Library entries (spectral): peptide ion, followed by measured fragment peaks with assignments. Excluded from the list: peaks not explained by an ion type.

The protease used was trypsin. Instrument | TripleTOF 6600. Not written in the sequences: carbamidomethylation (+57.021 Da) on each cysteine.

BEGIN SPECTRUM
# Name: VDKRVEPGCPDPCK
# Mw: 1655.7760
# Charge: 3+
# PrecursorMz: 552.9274
Peak m/z, I, annotation
213.0890, 0.04, int. PD
258.0900, 0.08, int. CP
307.1480, 0.05, y(2)+
404.1910, 1.00, y(3)+
519.2300, 0.04, y(4)+
527.1950, 0.04, int. PGCPD
616.2690, 0.78, y(5)+
727.4000, 0.25, b(6)+
776.3050, 0.03, y(6)+
833.3190, 0.05, y(7)+
930.3820, 0.13, y(8)+
1041.5220, 0.14, b(9)+
1253.5800, 0.38, b(11)+
1442.6970, 0.04, y(12)+
1557.7290, 0.13, y(13)+
END SPECTRUM
Assignment confidence: 99%